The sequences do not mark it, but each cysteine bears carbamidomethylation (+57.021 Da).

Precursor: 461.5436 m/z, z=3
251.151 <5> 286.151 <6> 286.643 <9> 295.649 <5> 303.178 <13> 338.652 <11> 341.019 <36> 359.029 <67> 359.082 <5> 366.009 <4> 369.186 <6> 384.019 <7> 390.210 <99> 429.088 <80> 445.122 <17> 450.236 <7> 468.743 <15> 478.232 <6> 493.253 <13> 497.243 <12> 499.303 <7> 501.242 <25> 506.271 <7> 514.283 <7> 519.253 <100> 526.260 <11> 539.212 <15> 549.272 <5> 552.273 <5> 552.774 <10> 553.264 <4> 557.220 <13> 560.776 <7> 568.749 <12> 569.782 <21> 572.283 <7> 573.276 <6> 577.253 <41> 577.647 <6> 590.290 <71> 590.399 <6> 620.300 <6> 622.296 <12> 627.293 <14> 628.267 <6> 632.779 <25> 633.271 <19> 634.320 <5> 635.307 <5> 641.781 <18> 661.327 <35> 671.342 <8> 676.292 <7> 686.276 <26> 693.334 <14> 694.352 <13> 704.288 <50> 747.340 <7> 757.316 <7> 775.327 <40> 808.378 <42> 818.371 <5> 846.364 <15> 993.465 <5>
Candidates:
#1 EDSDKFAAESQR, 0.99
Mods: none; Chemical formula: C56H87N17O24; Calculated mass: 1381.6110 Da; Protein match: acetyl-CoA C-acyltransferase (MXAN_5135, Q1D234); Position in protein: 174-185
Identified fragments:
- 286.151: y2-NH3
- 286.643: y5-H2O++
- 295.649: y5++
- 303.178: y2
- 390.210: y3
- 478.232: int(SDKF)
- 501.242: y4-H2O
- 519.253: y4
- 526.260: y9++
- 557.220: b5-H2O
- 560.776: y10-H2O++
- 569.782: y10++
- 572.283: y5-H2O
- 590.290: y5
- 627.293: y11++
- 661.327: y6
- 704.288: b6-H2O
- 775.327: b7-H2O
- 846.364: b8-H2O

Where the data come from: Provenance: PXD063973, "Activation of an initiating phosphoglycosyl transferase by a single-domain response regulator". The sample originates from Myxococcus xanthus DK 1622. Sample details: strain: DK1622 background; material: cells. Protease used: trypsin. Acquisition details: instrument Orbitrap Exploris 480, fragmentation HCD.